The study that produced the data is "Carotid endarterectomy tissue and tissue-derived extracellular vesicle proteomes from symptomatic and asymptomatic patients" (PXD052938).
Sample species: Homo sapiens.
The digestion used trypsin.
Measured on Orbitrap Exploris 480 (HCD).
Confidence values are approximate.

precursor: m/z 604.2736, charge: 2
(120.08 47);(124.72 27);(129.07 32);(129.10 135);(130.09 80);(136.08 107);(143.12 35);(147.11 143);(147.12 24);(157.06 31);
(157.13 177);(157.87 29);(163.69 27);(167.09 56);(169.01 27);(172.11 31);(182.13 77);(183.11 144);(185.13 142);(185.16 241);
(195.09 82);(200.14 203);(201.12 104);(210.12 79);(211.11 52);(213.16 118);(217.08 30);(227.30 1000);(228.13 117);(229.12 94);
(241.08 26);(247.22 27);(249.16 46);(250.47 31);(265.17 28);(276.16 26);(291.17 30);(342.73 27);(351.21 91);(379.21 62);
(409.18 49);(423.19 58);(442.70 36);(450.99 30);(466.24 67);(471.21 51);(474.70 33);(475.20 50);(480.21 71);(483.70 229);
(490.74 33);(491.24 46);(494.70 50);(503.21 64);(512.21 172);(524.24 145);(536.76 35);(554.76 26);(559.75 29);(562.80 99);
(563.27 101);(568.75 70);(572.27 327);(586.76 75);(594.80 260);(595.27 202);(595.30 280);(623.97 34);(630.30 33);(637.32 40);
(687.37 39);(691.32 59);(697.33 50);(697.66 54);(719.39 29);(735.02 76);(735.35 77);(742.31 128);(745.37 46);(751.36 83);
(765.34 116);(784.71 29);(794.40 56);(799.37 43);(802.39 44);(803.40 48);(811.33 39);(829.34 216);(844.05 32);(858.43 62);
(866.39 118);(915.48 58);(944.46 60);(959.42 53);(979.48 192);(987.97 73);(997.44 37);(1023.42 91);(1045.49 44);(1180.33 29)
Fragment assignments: y1 (147.11) | y3 (409.18) | y6 (742.31) | y7 (829.34) | y8^2+ (483.70) | y9 (1023.42) | y9^2+ (512.21) | y10^2+ (568.75) | b2 (185.13) | b4 (379.21) | b5 (466.24) | b8 (799.37) | y1-H2O (129.10) | y1-NH3 (130.09) | y7-CH4SO (765.34) | y7-H2O (811.33) | y8-H2O^2+ (474.70) | y9-CH4SO (959.42) | y9-CH4SO^2+ (480.21) | y9-H2O^2+ (503.21) | y10-CH4SO^2+ (536.76) | y10-H2O^2+ (559.75) | b10-CH4SO (997.44) | a2 (157.13) | a4 (351.21) | prec-CH4SO^2+ (572.27) | prec-H2O^2+ (595.27) | imm F (120.08)
Likeliest peptide: ALGHSGFEM(+15.99)DK
Conf.: secure
Formula: C51H78N14O18S
Calculated monoisotopic mass: 1206.5339 Da
Mass error: -1.1 ppm
Matched intensity: 34%
Taxon: Homo sapiens
Termini: one end was not made by the enzyme
Order not fixed by the main ion series: G6-E8, M9-D10